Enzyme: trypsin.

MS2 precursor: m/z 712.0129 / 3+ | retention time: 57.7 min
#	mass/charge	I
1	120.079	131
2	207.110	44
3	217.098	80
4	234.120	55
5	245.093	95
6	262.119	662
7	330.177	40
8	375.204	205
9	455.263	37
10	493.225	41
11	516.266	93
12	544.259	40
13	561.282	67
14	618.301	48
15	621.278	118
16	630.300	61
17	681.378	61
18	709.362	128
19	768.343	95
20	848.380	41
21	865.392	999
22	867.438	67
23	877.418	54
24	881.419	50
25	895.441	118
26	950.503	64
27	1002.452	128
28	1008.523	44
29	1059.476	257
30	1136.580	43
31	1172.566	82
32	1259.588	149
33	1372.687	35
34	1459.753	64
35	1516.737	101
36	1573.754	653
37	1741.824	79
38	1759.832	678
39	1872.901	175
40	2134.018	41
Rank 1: FNIWGGSLSLGHPFGATGC[Carbamidomethyl]R
Conf.: high
Also possible: -
Mods: carbamidomethylation on C19
Chemical formula: C96H140N28O26S
Mass error: -2.1 ppm
Matched intensity: 84%
Bonds covered: 13 of 19
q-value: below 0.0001
Observed mass: 2133.017 Da
Residues whose order the peaks leave open: F1-N2, G6-S7, G15-A16, T17-R20
Matched peaks:
* 493.225 = y4
* 621.278 = y6
* 768.343 = y7
* 865.392 = y8
* 1002.452 = y9
* 1059.476 = y10
* 1172.566 = y11
* 1259.588 = y12
* 630.300 = y12^2
* 1372.687 = y13
* 1516.737 = y15
* 1573.754 = y16
* 1759.832 = y17
* 1872.901 = y18
* 262.119 = b2
* 375.204 = b3
* 561.282 = b4
* 618.301 = b5
* 848.380 = y8-17
* 1741.824 = y17-18
* 245.093 = b2-17
* 544.259 = b4-17
* 234.120 = a2
* 2134.018 = parent
* 120.079 = immonium F